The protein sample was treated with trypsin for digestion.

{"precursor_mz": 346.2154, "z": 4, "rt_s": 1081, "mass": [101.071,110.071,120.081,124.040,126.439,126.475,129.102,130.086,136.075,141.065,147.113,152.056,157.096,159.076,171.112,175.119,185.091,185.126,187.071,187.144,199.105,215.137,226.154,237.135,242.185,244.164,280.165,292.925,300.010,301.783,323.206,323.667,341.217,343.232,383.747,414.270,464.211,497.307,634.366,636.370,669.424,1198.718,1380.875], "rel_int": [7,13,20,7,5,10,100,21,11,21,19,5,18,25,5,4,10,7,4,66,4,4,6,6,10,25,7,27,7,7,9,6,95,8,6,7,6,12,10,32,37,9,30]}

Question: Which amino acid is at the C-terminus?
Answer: That is lysine (K).

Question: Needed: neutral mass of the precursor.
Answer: The m/z less the proton mass (1.00728), all multiplied by 4, is 1380.832 Da.

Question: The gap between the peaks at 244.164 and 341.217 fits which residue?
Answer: A gap of 97.053 fits proline (P), residue mass 97.053.

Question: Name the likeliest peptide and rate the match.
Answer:
1. KLTATTPSLKPPK, 99%

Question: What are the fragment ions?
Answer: [(147.11, "y1"), (244.16, "y2"), (341.22, "y3"), (171.11, "y3 2+"), (669.42, "y6"), (383.75, "y7 2+"), (242.19, "b2"), (343.23, "b3"), (414.27, "b4"), (129.10, "y1-H2O"), (130.09, "y1-NH3"), (226.15, "y2-H2O"), (323.21, "y3-H2O"), (497.31, "b5-H2O")]